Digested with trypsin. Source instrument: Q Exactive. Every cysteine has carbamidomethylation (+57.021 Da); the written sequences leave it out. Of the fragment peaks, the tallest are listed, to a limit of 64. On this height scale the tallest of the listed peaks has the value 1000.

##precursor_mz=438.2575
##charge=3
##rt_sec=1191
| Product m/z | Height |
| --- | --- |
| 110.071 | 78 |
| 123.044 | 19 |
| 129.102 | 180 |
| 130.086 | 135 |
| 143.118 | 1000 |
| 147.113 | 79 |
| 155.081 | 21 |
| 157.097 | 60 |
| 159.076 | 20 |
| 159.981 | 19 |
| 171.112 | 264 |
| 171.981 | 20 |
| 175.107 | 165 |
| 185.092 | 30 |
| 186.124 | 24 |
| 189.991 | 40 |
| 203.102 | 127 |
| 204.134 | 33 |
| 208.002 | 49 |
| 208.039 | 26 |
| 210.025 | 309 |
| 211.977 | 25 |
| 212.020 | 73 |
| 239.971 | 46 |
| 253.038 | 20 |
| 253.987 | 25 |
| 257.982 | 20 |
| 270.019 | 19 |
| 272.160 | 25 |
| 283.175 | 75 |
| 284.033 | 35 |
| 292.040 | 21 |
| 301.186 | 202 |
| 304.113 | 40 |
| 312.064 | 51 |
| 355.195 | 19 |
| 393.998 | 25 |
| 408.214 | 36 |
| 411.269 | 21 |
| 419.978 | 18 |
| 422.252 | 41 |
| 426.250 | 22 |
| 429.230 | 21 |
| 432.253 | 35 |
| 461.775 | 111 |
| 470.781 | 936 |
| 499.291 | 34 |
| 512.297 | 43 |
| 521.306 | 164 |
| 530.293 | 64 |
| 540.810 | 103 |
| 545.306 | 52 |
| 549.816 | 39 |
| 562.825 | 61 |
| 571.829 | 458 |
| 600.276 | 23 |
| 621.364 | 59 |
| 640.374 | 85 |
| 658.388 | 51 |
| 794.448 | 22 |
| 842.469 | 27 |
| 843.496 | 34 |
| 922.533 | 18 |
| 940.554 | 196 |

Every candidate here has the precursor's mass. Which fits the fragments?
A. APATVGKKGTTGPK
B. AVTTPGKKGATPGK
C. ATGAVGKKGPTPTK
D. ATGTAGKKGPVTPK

Choice B, AVTTPGKKGATPGK.

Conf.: very high, 99%
Fragment annotation: 129.102 -> y1-H2O | 130.086 -> y1-NH3 | 143.118 -> a2 | 147.113 -> y1 | 155.081 -> internal PG | 171.112 -> b2 | 175.107 -> internal TT-CO | 185.092 -> internal TT-H2O | 186.124 -> y2-H2O | 203.102 -> internal TT | 204.134 -> y2 | 272.160 -> b3 | 283.175 -> y3-H2O | 301.186 -> y3 | 355.195 -> b4-H2O | 411.269 -> internal PGKK | 422.252 -> y9^2 | 432.253 -> prec-H2O^3 | 461.775 -> y10-H2O^2 | 470.781 -> y10^2 | 512.297 -> y11-H2O^2 | 521.306 -> y11^2 | 530.293 -> y6 | 562.825 -> y12-H2O^2 | 571.829 -> y12^2 | 621.364 -> y13^2 | 640.374 -> y7-H2O | 658.388 -> y7 | 843.496 -> y9 | 940.554 -> y10